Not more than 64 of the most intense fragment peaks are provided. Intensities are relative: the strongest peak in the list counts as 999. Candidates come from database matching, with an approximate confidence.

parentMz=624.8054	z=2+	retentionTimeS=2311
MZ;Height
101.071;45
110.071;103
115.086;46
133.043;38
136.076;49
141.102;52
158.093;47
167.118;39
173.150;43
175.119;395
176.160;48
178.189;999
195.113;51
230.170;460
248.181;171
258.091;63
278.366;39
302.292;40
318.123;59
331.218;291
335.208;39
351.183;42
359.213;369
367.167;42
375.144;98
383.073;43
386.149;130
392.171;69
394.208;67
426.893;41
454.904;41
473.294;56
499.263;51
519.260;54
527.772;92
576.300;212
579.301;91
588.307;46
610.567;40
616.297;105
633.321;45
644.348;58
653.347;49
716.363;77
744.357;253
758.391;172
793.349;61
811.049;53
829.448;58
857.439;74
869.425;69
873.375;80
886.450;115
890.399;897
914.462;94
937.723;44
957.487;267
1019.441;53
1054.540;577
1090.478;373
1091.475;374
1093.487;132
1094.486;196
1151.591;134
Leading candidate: (tmt)-EPC(cam)QLGC(cam)R
P(correct): 99%
Chemical formula: C47[13C]4H86N15[15N]O16S2
Bond coverage: 7 of 7
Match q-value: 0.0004
Protein's organism: Homo sapiens
Marked peaks:
- imm. Q, 101.071
- imm. C(cam), 133.043
- y1-NH3, 158.093
- y1, 175.119
- whole tag, 230.170
- y2-NH3, 318.123
- a1, 331.218
- b1, 359.213
- y3-NH3, 375.144
- PC(cam)Q internal, 386.149
- y3, 392.171
- a3, 588.307
- b3, 616.297
- y5, 633.321
- a4, 716.363
- b4, 744.357
- y6, 793.349
- a5, 829.448
- b5, 857.439
- y7-NH3, 873.375
- y7, 890.399
- b6, 914.462

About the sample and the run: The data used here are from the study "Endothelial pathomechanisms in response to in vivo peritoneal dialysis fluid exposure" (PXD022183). The analysed material came from Homo sapiens. Proteins were proteolysed with trypsin. Acquisition details: instrument Q Exactive, fragmentation HCD.